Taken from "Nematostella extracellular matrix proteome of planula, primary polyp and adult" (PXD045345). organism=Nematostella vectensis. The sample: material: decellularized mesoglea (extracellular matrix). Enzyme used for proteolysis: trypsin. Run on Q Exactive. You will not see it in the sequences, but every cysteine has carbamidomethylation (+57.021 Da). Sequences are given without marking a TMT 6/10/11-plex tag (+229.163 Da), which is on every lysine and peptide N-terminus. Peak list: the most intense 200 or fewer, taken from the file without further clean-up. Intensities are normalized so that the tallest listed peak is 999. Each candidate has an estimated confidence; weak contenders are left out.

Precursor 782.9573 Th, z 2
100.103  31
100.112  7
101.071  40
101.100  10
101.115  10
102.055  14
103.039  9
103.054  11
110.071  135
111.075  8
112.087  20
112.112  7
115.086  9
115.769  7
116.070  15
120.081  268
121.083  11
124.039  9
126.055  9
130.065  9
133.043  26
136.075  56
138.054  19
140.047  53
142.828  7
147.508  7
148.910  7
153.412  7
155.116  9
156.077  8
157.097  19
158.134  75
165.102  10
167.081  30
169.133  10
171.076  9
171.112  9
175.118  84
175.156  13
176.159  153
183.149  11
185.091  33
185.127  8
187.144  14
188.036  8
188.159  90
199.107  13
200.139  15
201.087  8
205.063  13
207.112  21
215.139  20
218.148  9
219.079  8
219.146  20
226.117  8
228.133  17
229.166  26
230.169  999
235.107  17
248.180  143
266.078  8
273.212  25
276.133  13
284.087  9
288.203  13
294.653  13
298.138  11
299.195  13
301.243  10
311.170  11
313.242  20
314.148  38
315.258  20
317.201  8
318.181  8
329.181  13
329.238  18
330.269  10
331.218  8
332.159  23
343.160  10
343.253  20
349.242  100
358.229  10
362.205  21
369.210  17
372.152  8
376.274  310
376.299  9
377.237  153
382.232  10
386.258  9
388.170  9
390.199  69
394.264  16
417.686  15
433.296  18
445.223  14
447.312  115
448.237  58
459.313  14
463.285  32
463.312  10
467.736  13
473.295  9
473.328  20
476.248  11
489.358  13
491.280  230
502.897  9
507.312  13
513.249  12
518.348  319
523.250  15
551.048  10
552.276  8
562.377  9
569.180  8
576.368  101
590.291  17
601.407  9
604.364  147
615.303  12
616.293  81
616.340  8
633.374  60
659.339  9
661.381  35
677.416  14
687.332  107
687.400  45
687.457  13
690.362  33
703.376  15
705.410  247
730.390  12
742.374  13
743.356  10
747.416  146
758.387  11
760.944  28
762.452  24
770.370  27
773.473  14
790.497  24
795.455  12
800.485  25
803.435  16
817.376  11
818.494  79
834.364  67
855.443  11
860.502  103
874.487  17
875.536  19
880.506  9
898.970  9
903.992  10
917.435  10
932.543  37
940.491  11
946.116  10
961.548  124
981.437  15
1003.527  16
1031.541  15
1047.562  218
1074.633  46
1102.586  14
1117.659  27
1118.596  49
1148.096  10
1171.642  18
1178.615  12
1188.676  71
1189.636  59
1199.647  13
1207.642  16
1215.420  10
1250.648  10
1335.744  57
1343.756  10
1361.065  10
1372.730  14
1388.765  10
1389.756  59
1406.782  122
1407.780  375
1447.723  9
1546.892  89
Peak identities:
* 376.274 = y1 +K
* 447.312 = y2 +A
* 518.348 = y3 +A
* 633.374 = y4 +D
* 747.416 = y5 +N
* 860.502 = y6 +I
* 961.548 = y7 +T
* 1074.633 = y8 +L
* 1188.676 = y9 +N
* 377.237 = b1 +F
* 491.280 = b2 +N
* 604.364 = b3 +L
* 705.410 = b4 +T
* 818.494 = b5 +I
* 932.543 = b6 +N
* 1047.562 = b7 +D
* 1118.596 = b8 +A
* 1189.636 = b9 +A
* 730.390 = y5-NH3
* 687.400 = b4-H2O
* 800.485 = b5-H2O
* 349.242 = a1
* 463.285 = a2
* 576.368 = a3
* 677.416 = a4
* 790.497 = a5
* 187.144 = internal-LT-CO
* 200.139 = internal-NL-CO
* 215.139 = internal-LT
* 228.133 = internal-NL
* 311.170 = internal-NLT-H2O
* 329.181 = internal-NLT
* 343.160 = internal-IND
* 372.152 = internal-NDAA
* 120.081 = imm. F
* 230.169 = tag ion
* 121.083 = imm. F+i
Sequences that fit:
- FNLTINDAAK (confidence 99%)
Calculated mass: 1563.9026 Da | Mass error: -1.7 ppm | Bond coverage: 9 of 9 | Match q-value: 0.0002 | Species: Nematostella vectensis